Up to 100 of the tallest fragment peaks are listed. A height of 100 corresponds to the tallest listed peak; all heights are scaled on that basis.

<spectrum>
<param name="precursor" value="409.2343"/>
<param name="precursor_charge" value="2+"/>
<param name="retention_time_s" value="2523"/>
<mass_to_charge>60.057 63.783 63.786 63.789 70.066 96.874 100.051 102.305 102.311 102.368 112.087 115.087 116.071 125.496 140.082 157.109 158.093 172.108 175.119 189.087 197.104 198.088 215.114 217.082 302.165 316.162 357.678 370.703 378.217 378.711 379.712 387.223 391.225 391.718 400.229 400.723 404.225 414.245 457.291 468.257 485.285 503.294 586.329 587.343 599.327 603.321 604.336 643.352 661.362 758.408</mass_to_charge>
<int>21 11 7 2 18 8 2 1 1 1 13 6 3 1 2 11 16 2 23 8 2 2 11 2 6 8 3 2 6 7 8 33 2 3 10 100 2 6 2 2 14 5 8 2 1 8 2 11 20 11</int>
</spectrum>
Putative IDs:
  RGTVATGR (99%)
Modifications: none; Calculated mass: 816.4566 Da; Precursor mass error: -3.1 ppm; Bonds covered: 7 of 7; Peptide ends: one end was not made by the enzyme; Residues the ladder does not order: none
Identified fragments: 175.12 = y1, 404.23 = y4, 503.29 = y5, 604.34 = y6, 661.36 = y7, 414.25 = b4, 485.29 = b5, 586.33 = b6, 643.35 = b7, 157.11 = y1-H2O, 158.09 = y1-NH3, 215.11 = y2-NH3, 316.16 = y3-NH3, 197.10 = b2-NH3, 468.26 = b5-NH3, 457.29 = a5, 400.23 = p-H2O²⁺, 400.72 = p-NH3²⁺, 112.09 = imm(R-NH3)

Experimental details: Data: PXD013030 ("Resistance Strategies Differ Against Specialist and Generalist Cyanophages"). The study examines how naturally resistant marine Synechococcus cyanobacteria resist infection by specialist and generalist cyanophages, and whether resistance acts outside the cell (blocking entry) or inside it (arrest during infection). Proteomics was run on cyanobacterial cultures infected with cyanophages, plus an uninfected culture. Experimental condition: organism: Synechococcus; treatment: cyanophage infection. The protein sample was treated with trypsin for digestion. Precursors were fragmented using HCD; instrument: Q Exactive.